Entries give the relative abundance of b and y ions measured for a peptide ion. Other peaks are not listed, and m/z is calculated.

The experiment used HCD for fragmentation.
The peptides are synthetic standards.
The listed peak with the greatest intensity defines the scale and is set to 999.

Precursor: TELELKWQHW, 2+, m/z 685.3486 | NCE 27
205.097 625 y1
231.098 732 b2
342.156 444 y2
344.182 196 b3
473.224 390 b4
570.303 999 y8^2
583.304 557 b9^2
656.294 419 y4
784.389 399 y5
897.473 373 y6
1026.516 517 y7
1028.541 259 b8
1139.600 260 y8

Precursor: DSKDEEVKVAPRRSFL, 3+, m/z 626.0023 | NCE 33
132.102 142 y1
203.066 41 b2
331.161 41 b3
388.232 7 y6^2
423.751 28 y7^2
446.188 68 b4
473.285 31 y8^2
515.756 6 b9^2
522.303 11 y4
537.333 61 y9^2
551.275 10 b10^2
575.231 13 b5
586.867 164 y10^2
651.388 186 y11^2
704.273 9 b6
715.909 388 y12^2
773.423 999 y13^2
775.457 9 y6
803.342 10 b7
837.470 104 y14^2
846.494 9 y7
880.986 14 y15^2

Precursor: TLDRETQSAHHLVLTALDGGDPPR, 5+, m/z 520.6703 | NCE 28
175.119 102 y1
185.116 255 y3^2
215.139 50 b2
242.629 34 y4^2
272.172 135 y2
299.651 31 y6^2
357.164 26 y7^2
369.224 999 y3
463.901 22 b12^3
484.251 105 y4
487.600 42 y14^3
496.923 75 b13^3
501.746 20 b9^2
534.618 70 b14^3
541.273 75 y5
568.301 94 b15^3
570.276 38 b10^2
585.976 141 y17^3
591.980 105 b16^3
598.294 118 y6
615.310 22 b5
638.805 96 b11^2
668.017 53 b18^3
695.347 163 b12^2
713.321 137 y7
730.896 29 y14^2
744.881 228 b13^2
801.423 150 b14^2
851.947 108 b15^2
878.460 173 y17^2
887.466 192 b16^2

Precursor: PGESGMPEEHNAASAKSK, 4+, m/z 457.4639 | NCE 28
147.113 16 y1
155.081 34 b2
234.145 67 y2
260.658 23 y5^2
284.124 182 b3
305.167 4 y9^3
331.695 4 y7^2
348.181 3 y10^3
362.240 28 y3
371.156 32 b4
388.717 10 y8^2
423.546 415 y12^3
428.178 352 b5
433.277 29 y4
457.246 72 y9^2
467.226 4 y13^3
520.309 119 y5
521.767 72 y10^2
526.211 5 b10^2
559.218 98 b6
583.233 36 b11^2
586.289 111 y11^2
591.346 82 y6
618.751 36 b12^2
634.815 999 y12^2
654.270 3 b13^2
662.383 45 y7
700.335 13 y13^2
728.846 14 y14^2
772.362 27 y15^2
776.426 48 y8
785.313 4 b8
913.485 29 y9
1042.528 20 y10
1171.570 3 y11

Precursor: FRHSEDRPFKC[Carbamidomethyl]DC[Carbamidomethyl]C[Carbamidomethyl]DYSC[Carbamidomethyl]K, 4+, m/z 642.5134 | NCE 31
147.113 947 y1
279.123 192 y4^2
307.143 488 y2
394.175 591 y3
464.723 443 b7^2
525.909 758 b12^3
557.239 999 y4
579.252 208 b13^3
586.783 446 b9^2
599.239 289 y13^3
637.581 666 y14^3
650.831 536 b10^2
657.310 483 b5
670.938 970 b15^3
672.266 544 y5
725.293 226 b16^3
754.303 189 b17^3
755.292 228 y17^3
772.337 245 b6
788.360 574 b12^2
832.296 545 y6
928.438 232 b7
992.327 522 y7

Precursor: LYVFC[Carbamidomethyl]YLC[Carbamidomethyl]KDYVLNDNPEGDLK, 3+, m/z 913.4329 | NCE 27
147.113 135 y1
260.197 347 y2
277.155 999 b2
376.223 147 b3
658.341 423 y6
681.815 495 b10^2
772.384 406 y7
887.411 296 y8
959.470 199 b7
1001.453 770 y9
1108.504 507 y18^2
1114.537 739 y10
1182.038 635 y19^2
1182.537 435 b19^2
1231.572 397 y20^2
1362.622 367 b10

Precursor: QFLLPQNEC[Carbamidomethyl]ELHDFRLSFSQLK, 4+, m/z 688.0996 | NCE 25
147.113 26 y1
276.134 57 b2
389.218 72 b3
502.302 32 b4
563.324 82 y9^2
620.838 20 y10^2
674.995 19 y16^3
689.367 71 y11^2
717.681 15 y17^3
745.909 12 y12^2
750.032 999 y18^3
787.727 142 y19^3
788.048 131 b19^3
810.431 21 y13^2
825.421 57 y20^3
874.444 24 y21^3
890.446 49 y14^2
954.967 15 y15^2
1011.989 27 y16^2
1124.544 29 y18^2

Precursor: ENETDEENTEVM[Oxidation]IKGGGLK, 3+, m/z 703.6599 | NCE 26
147.113 42 y1
244.093 164 b2
373.135 104 b3
410.241 57 y8^2
431.261 86 y5
459.776 67 y9^2
474.183 28 b4
524.297 75 y10^2
559.356 43 y6
574.821 182 y11^2
589.210 28 b5
631.842 395 y12^2
672.440 17 y7
696.364 566 y13^2
760.885 562 y14^2
818.398 999 y15^2
868.922 888 y16^2
918.544 66 y9
933.443 346 y17^2
990.465 53 y18^2
1047.587 16 y10
1148.634 16 y11
1262.677 10 y12

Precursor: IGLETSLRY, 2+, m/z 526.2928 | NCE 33
171.113 207 b2
182.081 53 y1
284.197 72 b3
338.182 47 y2
413.239 25 b4
435.756 7 b8^2
441.240 26 y7^2
451.266 46 y3
538.298 184 y4
639.346 667 y5
768.389 652 y6
870.504 7 b8
881.473 250 y7
938.494 999 y8